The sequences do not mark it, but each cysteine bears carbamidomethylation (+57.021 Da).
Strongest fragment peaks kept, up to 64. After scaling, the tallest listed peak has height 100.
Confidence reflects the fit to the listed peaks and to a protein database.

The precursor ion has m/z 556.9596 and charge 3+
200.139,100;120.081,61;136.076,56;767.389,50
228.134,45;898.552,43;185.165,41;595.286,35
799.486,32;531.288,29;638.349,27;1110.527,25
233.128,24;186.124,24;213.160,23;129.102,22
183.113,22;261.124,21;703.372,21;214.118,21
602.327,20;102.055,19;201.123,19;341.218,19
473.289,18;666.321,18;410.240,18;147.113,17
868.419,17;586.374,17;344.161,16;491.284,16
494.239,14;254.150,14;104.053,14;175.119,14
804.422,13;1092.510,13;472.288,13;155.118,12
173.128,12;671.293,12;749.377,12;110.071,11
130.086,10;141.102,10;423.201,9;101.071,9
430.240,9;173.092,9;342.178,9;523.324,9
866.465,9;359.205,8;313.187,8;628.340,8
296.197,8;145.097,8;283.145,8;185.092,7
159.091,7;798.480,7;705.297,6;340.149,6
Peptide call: NLISLPYTTATATM(+15.99)R [confident, 99%]
Formula: C72H121N19O24S
Calculated mass: 1667.8553 Da
Intensity explained: 39%
Bonds covered: 8 of 14
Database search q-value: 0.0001
From protein: Retinoid isomerohydrolase (rpe65a, Q6PBW5)
Neutral mass: 1667.857 Da
Order not shown by the fragments: N1-L2, S4-Y7, T13-M14
Annotated peaks: 200.139 -> a2; 136.076 -> immonium Y; 228.134 -> b2; 595.286 -> y5; 531.288 -> y5-CH4SO; 1110.527 -> y10-H2O; 703.372 -> y7-CH4SO; 602.327 -> y6-CH4SO; 341.218 -> b3; 666.321 -> y6; 410.240 -> b4-H2O; 868.419 -> y8; 494.239 -> y4; 104.053 -> immonium M; 175.119 -> y1; 804.422 -> y8-CH4SO; 423.201 -> y3; 430.240 -> y4-CH4SO; 523.324 -> b5-H2O; 359.205 -> y3-CH4SO

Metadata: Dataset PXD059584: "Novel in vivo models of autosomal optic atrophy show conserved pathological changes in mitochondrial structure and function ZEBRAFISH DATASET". This sample is of Danio rerio origin. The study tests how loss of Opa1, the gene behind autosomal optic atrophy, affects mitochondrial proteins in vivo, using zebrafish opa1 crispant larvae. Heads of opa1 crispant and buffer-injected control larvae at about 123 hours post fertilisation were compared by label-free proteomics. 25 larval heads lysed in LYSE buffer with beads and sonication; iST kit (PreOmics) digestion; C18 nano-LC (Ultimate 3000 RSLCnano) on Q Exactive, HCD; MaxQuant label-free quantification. Experimental condition: material: larval heads. Proteins were cut into peptides with trypsin. Instrument | Q Exactive. Fragment m/z values are singly charged equivalents where a charge could be assigned, and as recorded otherwise.